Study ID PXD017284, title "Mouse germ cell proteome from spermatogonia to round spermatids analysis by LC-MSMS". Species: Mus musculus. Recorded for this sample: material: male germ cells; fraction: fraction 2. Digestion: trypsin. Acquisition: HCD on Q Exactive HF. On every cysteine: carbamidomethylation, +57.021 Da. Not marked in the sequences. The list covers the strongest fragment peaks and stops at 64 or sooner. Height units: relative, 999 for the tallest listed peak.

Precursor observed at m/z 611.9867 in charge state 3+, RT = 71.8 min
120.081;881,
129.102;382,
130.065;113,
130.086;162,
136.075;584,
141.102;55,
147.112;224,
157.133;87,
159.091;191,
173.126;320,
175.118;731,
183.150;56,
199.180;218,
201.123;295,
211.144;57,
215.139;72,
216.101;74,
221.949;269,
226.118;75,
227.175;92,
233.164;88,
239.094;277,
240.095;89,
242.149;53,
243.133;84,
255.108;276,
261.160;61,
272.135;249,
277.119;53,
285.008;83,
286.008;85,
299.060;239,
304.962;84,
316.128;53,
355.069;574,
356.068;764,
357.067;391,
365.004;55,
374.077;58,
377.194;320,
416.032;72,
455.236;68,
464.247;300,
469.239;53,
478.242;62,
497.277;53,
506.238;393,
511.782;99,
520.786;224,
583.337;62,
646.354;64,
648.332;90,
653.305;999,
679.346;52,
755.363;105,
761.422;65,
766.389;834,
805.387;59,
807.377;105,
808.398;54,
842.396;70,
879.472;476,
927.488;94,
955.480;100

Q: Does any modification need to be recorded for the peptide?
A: No reportable modification.

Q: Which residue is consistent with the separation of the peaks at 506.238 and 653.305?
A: gap=147.067; residue=phenylalanine (F); residue mass=147.068

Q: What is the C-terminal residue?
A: Residue: arginine (R).

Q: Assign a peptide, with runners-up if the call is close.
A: DRPKEESLLLFEAMR [99%]

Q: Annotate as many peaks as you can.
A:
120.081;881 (imm. F),
129.102;382 (unknown),
130.065;113 (unknown),
130.086;162 (unknown),
136.075;584 (unknown),
141.102;55 (unknown),
147.112;224 (unknown),
157.133;87 (unknown),
159.091;191 (unknown),
173.126;320 (int. SL-CO),
175.118;731 (y1),
183.150;56 (unknown),
199.180;218 (int. LL-CO),
201.123;295 (int. SL),
211.144;57 (unknown),
215.139;72 (unknown),
216.101;74 (unknown),
221.949;269 (unknown),
226.118;75 (unknown),
227.175;92 (int. LL),
233.164;88 (int. LF-CO),
239.094;277 (unknown),
240.095;89 (unknown),
242.149;53 (unknown),
243.133;84 (unknown),
255.108;276 (b2-NH3),
261.160;61 (int. LF),
272.135;249 (b2),
277.119;53 (int. FE),
285.008;83 (unknown),
286.008;85 (unknown),
299.060;239 (unknown),
304.962;84 (unknown),
316.128;53 (unknown),
355.069;574 (unknown),
356.068;764 (unknown),
357.067;391 (unknown),
365.004;55 (unknown),
374.077;58 (unknown),
377.194;320 (y3),
416.032;72 (unknown),
455.236;68 (unknown),
464.247;300 (unknown),
469.239;53 (b8-H2O(2+)),
478.242;62 (b8(2+)),
497.277;53 (b4),
506.238;393 (y4),
511.782;99 (unknown),
520.786;224 (unknown),
583.337;62 (unknown),
646.354;64 (unknown),
648.332;90 (unknown),
653.305;999 (y5),
679.346;52 (unknown),
755.363;105 (b6),
761.422;65 (unknown),
766.389;834 (y6),
805.387;59 (unknown),
807.377;105 (unknown),
808.398;54 (unknown),
842.396;70 (b7),
879.472;476 (y7),
927.488;94 (a8),
955.480;100 (b8)